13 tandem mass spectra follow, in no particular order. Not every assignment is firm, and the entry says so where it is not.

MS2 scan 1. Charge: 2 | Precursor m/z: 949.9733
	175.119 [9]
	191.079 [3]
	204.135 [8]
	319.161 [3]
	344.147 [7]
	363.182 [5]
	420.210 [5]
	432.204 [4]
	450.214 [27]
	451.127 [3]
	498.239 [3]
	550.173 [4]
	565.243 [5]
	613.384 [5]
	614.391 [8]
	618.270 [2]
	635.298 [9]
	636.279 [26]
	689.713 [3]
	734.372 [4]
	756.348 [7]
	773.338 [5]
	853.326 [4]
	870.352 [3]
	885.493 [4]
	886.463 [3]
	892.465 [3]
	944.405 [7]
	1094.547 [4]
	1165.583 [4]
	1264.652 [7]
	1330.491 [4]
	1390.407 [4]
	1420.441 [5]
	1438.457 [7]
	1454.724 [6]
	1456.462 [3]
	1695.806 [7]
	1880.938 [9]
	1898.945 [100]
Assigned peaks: [(204.135, "y2 +GK"), (319.161, "y3 +D"), (420.210, "y4 +T"), (635.298, "y7 +GSA"), (734.372, "y8 +V"), (892.465, "y19²⁺"), (756.348, "b7"), (498.239, "b10²⁺ +PAA"), (1094.547, "b11 +V"), (1165.583, "b12 +A"), (1264.652, "b13 +V"), (1695.806, "b18"), (618.270, "y7-NH3"), (886.463, "y10-H2O"), (1898.945, "parent")]
Best match: DRMPAGQPAAVAVGSATDGK
Estimated probability: 0.90
Error: +0.2 ppm; Matched intensity: 50%; Measured neutral mass: 1897.932 Da; Residues the ladder does not order: R2-Q7, P8-A10, G14-A16, G19-K20

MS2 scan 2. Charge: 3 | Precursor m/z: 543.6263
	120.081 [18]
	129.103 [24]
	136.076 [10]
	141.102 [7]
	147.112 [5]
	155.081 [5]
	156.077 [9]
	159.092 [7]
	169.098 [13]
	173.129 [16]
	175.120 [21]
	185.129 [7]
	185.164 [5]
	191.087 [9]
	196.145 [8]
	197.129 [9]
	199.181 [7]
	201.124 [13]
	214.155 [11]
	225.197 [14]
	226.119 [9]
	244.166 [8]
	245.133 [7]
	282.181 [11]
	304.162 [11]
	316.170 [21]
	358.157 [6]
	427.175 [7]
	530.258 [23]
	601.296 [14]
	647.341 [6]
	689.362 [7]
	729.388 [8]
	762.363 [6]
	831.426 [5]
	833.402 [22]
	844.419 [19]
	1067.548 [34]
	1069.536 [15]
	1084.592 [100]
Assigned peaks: [(175.120, "y1 +R"), (831.426, "y7"), (1069.536, "y9 +TH"), (201.124, "b2 +TV"), (173.129, "a2"), (120.081, "immonium F")]
Best match: TVLFVTHDIEEAVR
Estimated probability: 0.90
Error: +0.1 ppm; Matched intensity: 16%; Measured neutral mass: 1627.857 Da; Residues the ladder does not order: T1-V2, L3-V5, T6-H7, D8-V13

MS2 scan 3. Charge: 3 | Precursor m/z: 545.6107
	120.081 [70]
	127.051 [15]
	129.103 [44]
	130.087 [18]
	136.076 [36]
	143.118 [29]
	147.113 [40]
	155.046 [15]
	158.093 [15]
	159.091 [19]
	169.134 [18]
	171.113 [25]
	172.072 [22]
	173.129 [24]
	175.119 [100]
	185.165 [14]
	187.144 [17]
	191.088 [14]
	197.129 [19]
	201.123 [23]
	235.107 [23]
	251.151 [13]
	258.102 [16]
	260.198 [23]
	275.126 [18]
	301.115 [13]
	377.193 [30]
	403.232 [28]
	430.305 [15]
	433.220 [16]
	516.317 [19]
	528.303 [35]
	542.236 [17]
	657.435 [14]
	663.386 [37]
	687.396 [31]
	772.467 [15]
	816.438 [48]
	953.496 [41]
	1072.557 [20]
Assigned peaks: [(147.113, "y1 +K"), (260.198, "y2 +L"), (430.305, "y4 +AV"), (657.435, "y7 +GGL"), (772.467, "y8 +D"), (542.236, "b5"), (129.103, "y1-H2O"), (130.087, "y1-NH3"), (235.107, "a2"), (301.115, "ADGG internal"), (120.081, "immonium F"), (136.076, "immonium Y")]
Best match: DFAHAYSADGGLAVLK
Estimated probability: 0.90
Error: +0.2 ppm; Matched intensity: 31%; Measured neutral mass: 1633.810 Da; Residues the ladder does not order: D1-A5, Y6-A8, G10-L12, A13-V14

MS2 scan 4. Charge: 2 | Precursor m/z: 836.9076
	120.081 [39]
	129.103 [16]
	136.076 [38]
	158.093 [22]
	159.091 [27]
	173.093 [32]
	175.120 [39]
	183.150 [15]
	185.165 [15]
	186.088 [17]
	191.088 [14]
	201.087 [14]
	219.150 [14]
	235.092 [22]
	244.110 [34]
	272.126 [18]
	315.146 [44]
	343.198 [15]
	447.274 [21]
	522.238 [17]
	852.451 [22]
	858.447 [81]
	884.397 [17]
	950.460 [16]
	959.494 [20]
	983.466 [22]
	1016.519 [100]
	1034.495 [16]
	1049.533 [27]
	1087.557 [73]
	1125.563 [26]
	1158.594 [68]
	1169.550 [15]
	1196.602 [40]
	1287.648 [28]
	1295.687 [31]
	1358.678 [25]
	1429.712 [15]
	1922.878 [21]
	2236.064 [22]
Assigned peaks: [(175.120, "y1 +R"), (858.447, "y7"), (959.494, "y8 +T"), (1016.519, "y9 +G"), (1087.557, "y10 +A"), (1158.594, "y11 +A"), (1287.648, "y12 +E"), (1358.678, "y13 +A"), (1429.712, "y14 +A"), (244.110, "b2 +GW"), (315.146, "b3 +A"), (158.093, "y1-NH3"), (173.093, "AE-CO internal"), (201.087, "AE internal"), (272.126, "AAE internal"), (159.091, "immonium W")]
Best match: GWAAEAAGTPLTEWGR
Estimated probability: 0.99
Error: +0.1 ppm; Matched intensity: 55%; Measured neutral mass: 1671.801 Da; Residues the ladder does not order: G1-W2, P10-G15

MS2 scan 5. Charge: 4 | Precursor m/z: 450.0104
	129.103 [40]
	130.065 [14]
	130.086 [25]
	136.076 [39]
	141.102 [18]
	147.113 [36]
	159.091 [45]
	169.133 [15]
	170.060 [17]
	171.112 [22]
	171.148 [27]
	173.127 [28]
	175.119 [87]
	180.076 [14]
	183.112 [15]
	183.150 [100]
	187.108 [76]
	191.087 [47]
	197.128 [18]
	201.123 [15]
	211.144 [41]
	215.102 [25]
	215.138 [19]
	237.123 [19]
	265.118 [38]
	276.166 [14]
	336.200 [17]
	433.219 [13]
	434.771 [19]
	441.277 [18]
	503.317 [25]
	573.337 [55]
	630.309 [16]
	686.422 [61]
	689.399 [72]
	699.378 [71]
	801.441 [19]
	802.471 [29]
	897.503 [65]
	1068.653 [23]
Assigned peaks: [(175.119, "y1 +R"), (434.771, "y7²⁺"), (1068.653, "y9 +TV"), (630.309, "b6")]
Best match: KSAVEDVTVVILDRPR
Estimated probability: 0.70
Measured neutral mass: 1796.012 Da

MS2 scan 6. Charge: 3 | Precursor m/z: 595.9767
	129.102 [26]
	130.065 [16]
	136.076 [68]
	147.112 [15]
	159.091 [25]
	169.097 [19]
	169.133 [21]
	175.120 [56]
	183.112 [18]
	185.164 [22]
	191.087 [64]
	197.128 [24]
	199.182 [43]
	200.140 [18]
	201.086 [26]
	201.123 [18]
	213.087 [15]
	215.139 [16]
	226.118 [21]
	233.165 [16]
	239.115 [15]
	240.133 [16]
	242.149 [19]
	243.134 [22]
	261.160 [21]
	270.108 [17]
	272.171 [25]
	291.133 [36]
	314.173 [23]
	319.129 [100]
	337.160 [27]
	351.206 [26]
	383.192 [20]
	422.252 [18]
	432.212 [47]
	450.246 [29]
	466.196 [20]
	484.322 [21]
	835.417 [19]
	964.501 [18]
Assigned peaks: [(175.120, "y1 +R"), (484.322, "y4 +LPV"), (226.118, "b3-H2O"), (159.091, "immonium W")]
Best match: SGVSALTQDWAADLPVR
Estimated probability: 0.60
Measured neutral mass: 1784.908 Da

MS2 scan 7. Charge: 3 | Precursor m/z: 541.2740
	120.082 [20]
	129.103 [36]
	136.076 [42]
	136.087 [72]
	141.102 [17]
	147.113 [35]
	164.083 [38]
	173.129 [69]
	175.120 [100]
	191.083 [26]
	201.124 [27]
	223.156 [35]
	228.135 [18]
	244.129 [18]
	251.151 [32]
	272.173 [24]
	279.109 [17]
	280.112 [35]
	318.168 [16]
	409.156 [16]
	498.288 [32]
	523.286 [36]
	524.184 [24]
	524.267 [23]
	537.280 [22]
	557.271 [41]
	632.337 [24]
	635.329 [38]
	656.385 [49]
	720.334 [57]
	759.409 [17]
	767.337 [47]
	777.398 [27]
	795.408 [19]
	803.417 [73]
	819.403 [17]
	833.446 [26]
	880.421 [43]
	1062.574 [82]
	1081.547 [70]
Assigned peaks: [(175.120, "y1 +R"), (272.173, "y2 +P"), (635.329, "y5 +PEH"), (318.168, "y5²⁺"), (803.417, "y7 +PA"), (557.271, "b5"), (720.334, "b6 +Y"), (819.403, "b7 +V"), (136.076, "immonium Y")]
Best match: RDVGEYVPAPEHPR
Estimated probability: 0.90
Error: -0.4 ppm; Matched intensity: 28%; Measured neutral mass: 1620.800 Da; Residues the ladder does not order: R1-E5, P8-A9, P10-H12

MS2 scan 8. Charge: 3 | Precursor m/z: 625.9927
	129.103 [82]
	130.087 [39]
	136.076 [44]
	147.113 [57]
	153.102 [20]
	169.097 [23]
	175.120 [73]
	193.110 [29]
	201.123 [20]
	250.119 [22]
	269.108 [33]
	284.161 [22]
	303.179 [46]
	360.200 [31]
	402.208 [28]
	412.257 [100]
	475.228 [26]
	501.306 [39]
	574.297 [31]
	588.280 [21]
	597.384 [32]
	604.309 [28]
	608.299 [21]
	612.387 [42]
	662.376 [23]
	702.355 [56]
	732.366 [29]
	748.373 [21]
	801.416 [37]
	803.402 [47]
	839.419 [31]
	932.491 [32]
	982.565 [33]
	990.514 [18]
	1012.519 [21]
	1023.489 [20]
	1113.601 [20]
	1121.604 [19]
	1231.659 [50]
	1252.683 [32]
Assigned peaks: [(175.120, "y1 +R"), (360.200, "y3 +AN"), (475.228, "y4 +D"), (574.297, "y5 +V"), (702.355, "y6 +Q"), (801.416, "y7 +V"), (1012.519, "y10 +GPG"), (284.161, "b3-NH3")]
Best match: KATITTTM(ox)GPGVQVDANR
Estimated probability: 0.90
Error: +2.3 ppm; Matched intensity: 21%; Measured neutral mass: 1874.956 Da; Residues the ladder does not order: K1-M8, G9-G11, A16-N17

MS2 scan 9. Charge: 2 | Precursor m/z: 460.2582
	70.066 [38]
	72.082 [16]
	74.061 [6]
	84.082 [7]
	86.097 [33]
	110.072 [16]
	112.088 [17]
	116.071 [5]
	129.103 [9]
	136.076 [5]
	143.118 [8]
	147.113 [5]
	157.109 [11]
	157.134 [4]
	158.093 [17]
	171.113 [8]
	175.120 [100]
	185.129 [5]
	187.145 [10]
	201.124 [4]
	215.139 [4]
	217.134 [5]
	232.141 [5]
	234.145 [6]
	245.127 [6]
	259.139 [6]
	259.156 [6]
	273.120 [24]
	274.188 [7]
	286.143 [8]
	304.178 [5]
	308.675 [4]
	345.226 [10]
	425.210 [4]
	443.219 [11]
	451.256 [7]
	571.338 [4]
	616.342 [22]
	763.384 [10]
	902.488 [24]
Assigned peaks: [(175.120, "y1 +R"), (616.342, "y6"), (308.675, "y6²⁺"), (304.178, "b2 +RF"), (571.338, "b5 +PGI"), (157.109, "y1-H2O"), (158.093, "y1-NH3"), (245.127, "y2-NH3"), (451.256, "parent-H2O²⁺"), (143.118, "GI-CO internal"), (171.113, "GI internal"), (201.124, "IS internal"), (70.066, "immonium P"), (86.097, "immonium L/I"), (112.088, "immonium R-NH3")]
Best match: RFPGISSR
Estimated probability: 0.90
Error: -1.8 ppm; Matched intensity: 57%; Measured neutral mass: 918.502 Da; Residues the ladder does not order: R1-F2, P3-I5

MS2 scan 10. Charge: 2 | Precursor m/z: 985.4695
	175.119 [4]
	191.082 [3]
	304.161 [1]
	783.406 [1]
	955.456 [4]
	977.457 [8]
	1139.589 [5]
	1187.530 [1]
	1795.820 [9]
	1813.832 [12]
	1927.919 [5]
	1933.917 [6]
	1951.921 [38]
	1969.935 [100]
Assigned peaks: [(175.119, "y1 +R"), (304.161, "y2 +E"), (783.406, "y6"), (1139.589, "y9 +AER"), (1187.530, "b13"), (1795.820, "b18"), (1969.935, "parent")]
Best match: SGSATAGPSDAERPPREER
Estimated probability: 0.60
Measured neutral mass: 1968.924 Da

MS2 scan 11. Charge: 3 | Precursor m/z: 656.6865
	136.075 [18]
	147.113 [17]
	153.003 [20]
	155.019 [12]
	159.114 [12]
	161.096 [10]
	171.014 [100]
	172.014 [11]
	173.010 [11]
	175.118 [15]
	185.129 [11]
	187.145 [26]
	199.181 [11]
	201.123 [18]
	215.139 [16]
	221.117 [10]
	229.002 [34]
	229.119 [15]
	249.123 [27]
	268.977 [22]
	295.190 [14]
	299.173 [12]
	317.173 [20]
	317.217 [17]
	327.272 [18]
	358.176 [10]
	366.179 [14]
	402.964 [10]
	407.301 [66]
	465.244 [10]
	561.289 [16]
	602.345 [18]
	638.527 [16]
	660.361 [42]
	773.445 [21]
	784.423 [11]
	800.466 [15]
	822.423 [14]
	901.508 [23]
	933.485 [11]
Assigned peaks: [(147.113, "y1 +K"), (317.217, "y3 +GI"), (159.114, "y3²⁺"), (561.289, "y5 +ED"), (660.361, "y6 +V"), (773.445, "y7 +L"), (901.508, "y8 +Q"), (358.176, "b3-H2O"), (822.423, "b7-H2O"), (249.123, "a2"), (366.179, "VEH internal")]
Best match: EFVVEHVLNQLVEDGIK
Estimated probability: 0.90
Error: +0.6 ppm; Matched intensity: 27%; Measured neutral mass: 1967.038 Da; Residues the ladder does not order: E1-N9, E13-D14, G15-I16

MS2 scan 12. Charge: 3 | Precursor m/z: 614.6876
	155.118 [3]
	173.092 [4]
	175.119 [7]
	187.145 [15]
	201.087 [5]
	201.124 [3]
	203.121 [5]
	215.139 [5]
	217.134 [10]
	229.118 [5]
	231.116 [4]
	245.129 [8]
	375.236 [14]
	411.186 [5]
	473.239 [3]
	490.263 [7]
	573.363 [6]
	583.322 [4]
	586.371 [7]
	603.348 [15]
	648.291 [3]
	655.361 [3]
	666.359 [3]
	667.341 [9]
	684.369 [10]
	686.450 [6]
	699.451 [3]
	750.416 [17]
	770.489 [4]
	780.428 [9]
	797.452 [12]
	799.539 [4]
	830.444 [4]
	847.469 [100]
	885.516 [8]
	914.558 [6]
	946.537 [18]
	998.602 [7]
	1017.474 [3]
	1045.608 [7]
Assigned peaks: [(175.119, "y1 +R"), (375.236, "y3 +SI"), (490.263, "y4 +D"), (603.348, "y5 +I"), (750.416, "y6 +F"), (847.469, "y7 +P"), (946.537, "y8 +V"), (1045.608, "y9 +V"), (215.139, "b2 +TL"), (684.369, "b7"), (797.452, "b8 +I"), (473.239, "y4-NH3"), (830.444, "y7-NH3"), (666.359, "b7-H2O"), (667.341, "b7-NH3"), (780.428, "b8-NH3"), (187.145, "a2"), (201.124, "SI internal"), (217.134, "PF-CO internal"), (229.118, "ID internal"), (245.129, "PF internal")]
Best match: TLNAGLNIVVPFIDSIR
Estimated probability: 0.99
Error: -0.1 ppm; Matched intensity: 76%; Measured neutral mass: 1841.041 Da; Residues the ladder does not order: T1-L2, N3-N7, S15-I16

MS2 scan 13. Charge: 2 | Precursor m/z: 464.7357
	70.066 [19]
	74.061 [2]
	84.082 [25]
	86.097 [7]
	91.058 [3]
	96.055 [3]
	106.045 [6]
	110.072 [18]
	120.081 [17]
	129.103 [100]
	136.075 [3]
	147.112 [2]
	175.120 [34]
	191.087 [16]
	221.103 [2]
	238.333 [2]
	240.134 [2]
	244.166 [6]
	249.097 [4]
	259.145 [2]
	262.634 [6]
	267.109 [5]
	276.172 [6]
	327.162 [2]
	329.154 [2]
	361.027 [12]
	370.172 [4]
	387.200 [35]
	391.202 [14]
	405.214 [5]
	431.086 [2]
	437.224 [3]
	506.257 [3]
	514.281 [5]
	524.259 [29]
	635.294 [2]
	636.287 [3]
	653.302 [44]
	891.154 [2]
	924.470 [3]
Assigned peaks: [(175.120, "y1 +R"), (387.200, "y3 +PD"), (524.259, "y4 +H"), (262.634, "y4²⁺"), (653.302, "y5 +E"), (391.202, "y6²⁺ +K"), (276.172, "b2 +FK"), (405.214, "b3 +E"), (370.172, "y3-NH3"), (635.294, "y5-H2O"), (259.145, "b2-NH3"), (249.097, "EH-H2O internal"), (267.109, "EH internal"), (70.066, "immonium P"), (84.082, "immonium K-NH3"), (110.072, "immonium H"), (120.081, "immonium F")]
Best match: FKEHPDR
Estimated probability: 0.99
Error: +0.6 ppm; Matched intensity: 59%; Measured neutral mass: 927.457 Da; Residues the ladder does not order: P5-D6

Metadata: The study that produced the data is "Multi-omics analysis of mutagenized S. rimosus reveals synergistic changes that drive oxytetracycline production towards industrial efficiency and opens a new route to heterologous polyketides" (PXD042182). The sample under study is from Streptomyces rimosus subsp. rimosus. The digestion used trypsin. Instrument of acquisition: Q Exactive HF. The software merged each recognised isotope cluster into one peak at charge 1.